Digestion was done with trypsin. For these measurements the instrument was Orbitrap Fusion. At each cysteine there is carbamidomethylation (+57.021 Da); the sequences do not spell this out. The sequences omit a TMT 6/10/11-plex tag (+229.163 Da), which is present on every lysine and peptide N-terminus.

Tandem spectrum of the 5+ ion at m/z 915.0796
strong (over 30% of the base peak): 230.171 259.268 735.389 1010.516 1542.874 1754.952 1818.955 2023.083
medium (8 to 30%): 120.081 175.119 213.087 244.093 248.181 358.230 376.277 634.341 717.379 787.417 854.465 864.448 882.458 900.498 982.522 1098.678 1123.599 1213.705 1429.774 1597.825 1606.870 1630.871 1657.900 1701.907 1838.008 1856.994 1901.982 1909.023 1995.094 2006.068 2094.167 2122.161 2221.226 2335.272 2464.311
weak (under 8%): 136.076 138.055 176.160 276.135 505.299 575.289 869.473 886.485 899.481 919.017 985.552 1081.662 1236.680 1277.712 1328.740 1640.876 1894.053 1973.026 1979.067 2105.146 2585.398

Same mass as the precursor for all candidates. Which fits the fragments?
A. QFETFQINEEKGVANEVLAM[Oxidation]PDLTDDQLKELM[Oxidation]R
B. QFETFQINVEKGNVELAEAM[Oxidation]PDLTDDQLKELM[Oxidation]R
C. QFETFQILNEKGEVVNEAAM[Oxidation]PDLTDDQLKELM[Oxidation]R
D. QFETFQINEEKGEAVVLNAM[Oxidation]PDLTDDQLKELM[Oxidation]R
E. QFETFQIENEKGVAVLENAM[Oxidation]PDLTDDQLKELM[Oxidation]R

C: QFETFQILNEKGEVVNEAAM[Oxidation]PDLTDDQLKELM[Oxidation]R.

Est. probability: 99%
Fragment assignments: 120.081: immonium F; 175.119: y1; 213.087: internal PD; 230.171: whole tag; 244.093: internal NE; 276.135: internal FQ; 358.230: b1; 505.299: b2; 634.341: b3; 717.379: b4-H2O; 735.389: b4; 854.465: a5; 864.448: b5-H2O; 882.458: b5; 919.017: b11^2; 982.522: a6; 1010.516: b6; 1098.678: y7-CH4SO; 1123.599: b7; 1213.705: y8-CH4SO; 1236.680: b8; 1277.712: y8; 1328.740: y9-CH4SO; 1542.874: y11-CH4SO; 1606.870: y11; 1657.900: y12-CH4SO; 1754.952: y13-CH4SO; 1818.955: y13; 1894.053: b12; 1901.982: y14-CH4SO; 1973.026: y15-CH4SO; 1995.094: a13; 2006.068: b13-NH3; 2023.083: b13; 2094.167: a14; 2105.146: b14-NH3; 2122.161: b14; 2221.226: b15; 2335.272: b16; 2464.311: b17